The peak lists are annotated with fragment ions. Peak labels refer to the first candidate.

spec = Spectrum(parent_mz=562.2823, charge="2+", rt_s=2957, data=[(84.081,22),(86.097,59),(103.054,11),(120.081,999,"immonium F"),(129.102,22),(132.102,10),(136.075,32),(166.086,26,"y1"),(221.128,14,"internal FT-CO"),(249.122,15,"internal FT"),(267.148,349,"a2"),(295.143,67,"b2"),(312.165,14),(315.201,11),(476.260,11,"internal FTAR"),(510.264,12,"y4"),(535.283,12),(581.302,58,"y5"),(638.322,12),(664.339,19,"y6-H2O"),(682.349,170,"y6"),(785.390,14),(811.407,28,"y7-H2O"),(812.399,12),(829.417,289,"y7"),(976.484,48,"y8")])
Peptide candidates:
* FFFTARTSF | 99%
Precursor mass error: +0.2 ppm
Cleavages seen: 6 of 8
Protein: Ras association domain-containing protein 3 (RASSF3, Q86WH2)
Taxon: Homo sapiens
Order not shown by the fragments: R6-S8

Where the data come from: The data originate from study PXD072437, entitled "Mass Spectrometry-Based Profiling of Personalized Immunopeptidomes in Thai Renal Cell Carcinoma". The sample material stems from Homo sapiens. Sample details: material: kidney tumour tissue; clinical group: renal cell carcinoma; extract: HLA class I immunopeptides (W6/32 immunoprecipitation); fraction: 7. Digestion: none; peptides measured without protease treatment. Instrument for these spectra: Q Exactive HF.